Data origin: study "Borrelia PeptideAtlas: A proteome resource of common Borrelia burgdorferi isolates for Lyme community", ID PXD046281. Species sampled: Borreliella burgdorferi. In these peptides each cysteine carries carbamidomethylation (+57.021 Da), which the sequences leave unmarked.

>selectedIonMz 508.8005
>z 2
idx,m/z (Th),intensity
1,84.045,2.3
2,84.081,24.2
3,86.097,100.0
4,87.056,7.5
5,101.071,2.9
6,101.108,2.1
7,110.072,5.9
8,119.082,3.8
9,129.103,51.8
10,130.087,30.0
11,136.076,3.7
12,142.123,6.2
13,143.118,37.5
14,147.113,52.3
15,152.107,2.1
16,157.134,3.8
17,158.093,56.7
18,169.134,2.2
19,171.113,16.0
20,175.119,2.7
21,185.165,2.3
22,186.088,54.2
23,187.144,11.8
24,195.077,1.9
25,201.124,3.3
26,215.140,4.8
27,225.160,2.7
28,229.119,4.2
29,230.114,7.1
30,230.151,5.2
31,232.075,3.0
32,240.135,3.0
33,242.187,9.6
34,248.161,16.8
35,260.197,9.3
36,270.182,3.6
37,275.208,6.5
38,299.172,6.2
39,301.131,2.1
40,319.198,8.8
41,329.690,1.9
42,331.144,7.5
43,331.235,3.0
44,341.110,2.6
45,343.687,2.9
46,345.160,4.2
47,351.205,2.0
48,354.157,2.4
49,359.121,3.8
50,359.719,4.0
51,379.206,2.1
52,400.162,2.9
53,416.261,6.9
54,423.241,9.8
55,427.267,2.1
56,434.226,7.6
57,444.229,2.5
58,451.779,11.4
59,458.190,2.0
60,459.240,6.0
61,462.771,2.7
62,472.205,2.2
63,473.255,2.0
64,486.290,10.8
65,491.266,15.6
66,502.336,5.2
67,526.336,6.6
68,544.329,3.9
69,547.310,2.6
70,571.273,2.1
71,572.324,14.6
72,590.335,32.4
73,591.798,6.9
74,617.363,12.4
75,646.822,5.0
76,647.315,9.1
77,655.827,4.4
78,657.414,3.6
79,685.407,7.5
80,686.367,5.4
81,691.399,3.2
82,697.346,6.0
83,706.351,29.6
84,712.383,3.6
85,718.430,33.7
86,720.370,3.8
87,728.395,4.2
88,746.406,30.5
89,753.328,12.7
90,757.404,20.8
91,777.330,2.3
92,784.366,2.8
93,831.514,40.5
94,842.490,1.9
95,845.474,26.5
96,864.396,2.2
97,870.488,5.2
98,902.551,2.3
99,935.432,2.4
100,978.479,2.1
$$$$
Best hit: (ac)-KQHIHALK
Confidence: 0.90
Elemental formula: C46H77N15O11
Calculated monoisotopic mass: 1015.5927 Da
Error: -6.1 ppm
Intensity explained: 41%
Bonds covered: 5 of 7
Observed mass: 1015.586 Da
Identified fragments:
* 84.045 = imm. Q-NH3
* 84.081 = imm. K-NH3
* 86.097 = imm. L/I
* 101.071 = imm. Q
* 101.108 = imm. K
* 110.072 = imm. H
* 129.103 = y1-H2O
* 130.087 = y1-NH3
* 143.118 = a1
* 147.113 = y1
* 171.113 = b1
* 242.187 = y2-H2O
* 260.197 = y2
* 299.172 = b2
* 331.235 = y3
* 343.687 = b5²⁺
* 351.205 = y6-NH3²⁺
* 359.719 = y6²⁺
* 379.206 = b6²⁺
* 459.240 = int. HIHA
* 686.367 = b5
* 718.430 = y6
* 757.404 = b6
* 842.490 = a7
* 870.488 = b7